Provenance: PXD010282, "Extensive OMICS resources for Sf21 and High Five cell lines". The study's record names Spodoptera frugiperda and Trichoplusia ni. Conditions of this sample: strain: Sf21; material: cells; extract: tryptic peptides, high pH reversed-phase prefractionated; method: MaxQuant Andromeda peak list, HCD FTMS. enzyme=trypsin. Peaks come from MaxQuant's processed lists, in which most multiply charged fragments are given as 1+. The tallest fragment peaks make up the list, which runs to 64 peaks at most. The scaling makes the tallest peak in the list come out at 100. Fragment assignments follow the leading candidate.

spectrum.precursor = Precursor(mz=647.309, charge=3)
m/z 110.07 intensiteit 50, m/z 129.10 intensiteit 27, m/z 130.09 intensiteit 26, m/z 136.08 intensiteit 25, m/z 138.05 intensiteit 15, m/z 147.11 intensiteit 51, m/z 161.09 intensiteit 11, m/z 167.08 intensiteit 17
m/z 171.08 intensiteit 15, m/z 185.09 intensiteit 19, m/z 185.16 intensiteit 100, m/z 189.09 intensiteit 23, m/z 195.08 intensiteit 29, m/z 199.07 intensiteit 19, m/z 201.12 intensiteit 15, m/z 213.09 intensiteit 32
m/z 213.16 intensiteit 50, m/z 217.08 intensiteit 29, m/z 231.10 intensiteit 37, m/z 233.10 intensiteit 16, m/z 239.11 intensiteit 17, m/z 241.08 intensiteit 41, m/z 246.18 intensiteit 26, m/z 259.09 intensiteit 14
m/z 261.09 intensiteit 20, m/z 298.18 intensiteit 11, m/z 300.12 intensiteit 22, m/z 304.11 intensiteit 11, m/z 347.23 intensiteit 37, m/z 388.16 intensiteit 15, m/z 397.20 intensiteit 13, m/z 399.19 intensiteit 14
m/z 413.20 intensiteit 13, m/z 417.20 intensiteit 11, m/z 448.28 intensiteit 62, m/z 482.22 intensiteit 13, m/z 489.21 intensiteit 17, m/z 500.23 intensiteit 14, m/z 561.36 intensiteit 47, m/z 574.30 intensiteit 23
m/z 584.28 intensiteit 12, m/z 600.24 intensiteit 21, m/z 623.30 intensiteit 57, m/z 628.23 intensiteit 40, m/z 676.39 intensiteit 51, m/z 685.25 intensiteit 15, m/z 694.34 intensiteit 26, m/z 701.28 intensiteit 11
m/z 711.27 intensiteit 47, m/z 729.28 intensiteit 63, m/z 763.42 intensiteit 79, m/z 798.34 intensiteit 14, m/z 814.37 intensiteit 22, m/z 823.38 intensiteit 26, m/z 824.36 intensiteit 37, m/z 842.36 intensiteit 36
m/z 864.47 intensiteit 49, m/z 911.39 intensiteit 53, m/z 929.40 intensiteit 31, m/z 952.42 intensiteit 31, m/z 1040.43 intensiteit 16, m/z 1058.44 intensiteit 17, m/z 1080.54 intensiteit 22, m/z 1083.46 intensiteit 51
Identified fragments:
ion	m/z
immonium H	110.07
y1-H2O	129.10
y1-NH3	130.09
immonium Y	136.08
y1	147.11
internal TS-CO	161.09
internal TS-H2O	171.08
internal TS	189.09
internal ES-H2O	199.07
internal IS	201.12
internal ES	217.08
a2	231.10
internal HT	239.11
b2-H2O	241.08
y2	246.18
b2	259.09
internal TSD	304.11
y3	347.23
internal SYH	388.16
internal TSDI	417.20
y4	448.28
internal SYHT	489.21
y5	561.36
b5-H2O	628.23
y6	676.39
b6-H2O	729.28
y7	763.42
b7-H2O	842.36
y8	864.47
b8-H2O	929.40
b9-H2O	1058.44
y10	1080.54
Plausible peptides:
* EESYHTISETSDITTVK	0.99
Molecular formula: C82H130N20O34; Intensity explained: 54%; Cleavages seen: 10 of 16; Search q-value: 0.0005; Precursor neutral mass: 1938.905 Da; Stretches of unproven order: S3-I7, S8-E9